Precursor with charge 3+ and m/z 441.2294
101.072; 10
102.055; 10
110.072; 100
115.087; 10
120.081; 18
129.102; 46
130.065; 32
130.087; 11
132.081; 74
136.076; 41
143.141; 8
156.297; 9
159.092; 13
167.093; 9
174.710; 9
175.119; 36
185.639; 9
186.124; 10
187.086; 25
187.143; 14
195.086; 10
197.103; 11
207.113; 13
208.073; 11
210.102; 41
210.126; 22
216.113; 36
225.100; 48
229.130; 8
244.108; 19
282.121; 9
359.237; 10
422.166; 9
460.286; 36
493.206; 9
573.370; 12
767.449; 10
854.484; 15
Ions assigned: 175.119 (y1 +R), 359.237 (y3 +LA), 460.286 (y4 +T), 573.370 (y5 +I), 767.449 (y7 +GH), 854.484 (y8 +S), 244.108 (b2 +GW), 229.130 (y2-NH3), 216.113 (a2), 282.121 (int(HSG)), 110.072 (imm(H)), 159.092 (imm(W))
Candidate: GWSHSGHITLAR - almost certain, 99%
Modified residues: none; Formula: C58H88N20O16; Calculated monoisotopic mass: 1320.6687 Da; Error: -1.8 ppm; Bonds covered: 7 of 11; Organism: Cupriavidus necator; Observed mass: 1320.666 Da

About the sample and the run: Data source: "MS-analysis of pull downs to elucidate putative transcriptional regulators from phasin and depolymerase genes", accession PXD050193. The sample under study is from Cupriavidus necator H16. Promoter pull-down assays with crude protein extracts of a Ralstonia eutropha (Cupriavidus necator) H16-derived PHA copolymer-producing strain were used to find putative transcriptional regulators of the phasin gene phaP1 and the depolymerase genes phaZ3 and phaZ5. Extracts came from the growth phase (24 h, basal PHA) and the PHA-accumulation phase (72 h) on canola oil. Experimental condition: strain: Re2058/pCB113 (derived from H16); material: promoter pull-down eluate from crude protein extract; medium: mineral salts medium with canola oil and urea; treatment: promoter DNA pull-down. The proteins had been digested by trypsin. MS instrument: Q Exactive HF. Where isotope peaks gave a fragment's charge, it was converted to its singly charged m/z.